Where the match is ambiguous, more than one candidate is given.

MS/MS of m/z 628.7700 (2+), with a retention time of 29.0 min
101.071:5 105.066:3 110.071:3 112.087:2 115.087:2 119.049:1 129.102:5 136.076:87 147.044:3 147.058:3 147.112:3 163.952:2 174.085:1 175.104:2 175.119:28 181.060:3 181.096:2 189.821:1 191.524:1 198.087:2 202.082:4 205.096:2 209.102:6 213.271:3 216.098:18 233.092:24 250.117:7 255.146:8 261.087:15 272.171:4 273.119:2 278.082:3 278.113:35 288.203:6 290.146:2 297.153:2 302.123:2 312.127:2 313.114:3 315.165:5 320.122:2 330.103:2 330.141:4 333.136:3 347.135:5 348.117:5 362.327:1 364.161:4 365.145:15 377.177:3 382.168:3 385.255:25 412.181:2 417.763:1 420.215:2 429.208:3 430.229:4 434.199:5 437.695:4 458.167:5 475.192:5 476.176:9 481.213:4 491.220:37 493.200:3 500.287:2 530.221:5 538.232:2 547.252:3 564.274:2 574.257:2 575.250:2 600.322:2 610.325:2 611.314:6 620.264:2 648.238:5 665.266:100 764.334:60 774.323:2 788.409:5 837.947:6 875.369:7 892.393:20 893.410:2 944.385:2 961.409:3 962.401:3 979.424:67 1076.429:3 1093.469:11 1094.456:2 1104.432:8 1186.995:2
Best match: YNSQVC[+71.0371]GGSDR [very likely, 90%]
Molecular formula: C49H77N17O20S; Calculated monoisotopic mass: 1255.5251 Da; Mass error: +0.2 ppm; Bonds covered: 10 of 10; Protein: Integrin beta-2 (Itgb2, P11835)
Fragment assignments: y6 665.27, imm(Y) 136.08, y9 979.42, y7 764.33, y5 491.22, b2 278.11, y1 175.12, y8 892.39, internal-SQ 216.10, b3 365.15, b2-NH3 261.09, y10 1093.47, b4-NH3 476.18, y8-NH3 875.37, a2 250.12, b4-H2O 475.19, b3-NH3 348.12, internal-SQV 315.17, y4 434.20, imm(Q) 101.07, b3-H2O 347.14, y6-NH3 648.24, y8-H2O++ 437.70, internal-NSQ 330.14, y9-H2O++ 481.21, internal-NS 202.08, y6++ 333.14, b4 493.20, y9-NH3 962.40, internal-NSQV 429.21, y9-H2O 961.41, y3 377.18, internal-SQV-H2O 297.15, internal-SQ-H2O 198.09, b5-H2O 574.26, internal-NSQ-H2O 312.13, y2 290.15, b5-NH3 575.25, imm(R-NH3) 112.09, y2-NH3 273.12, y10-H2O++ 538.23, internal-NS-CO 174.09

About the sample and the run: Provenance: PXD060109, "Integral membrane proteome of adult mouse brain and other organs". Biological source: Mus musculus. Proteins were digested with trypsin.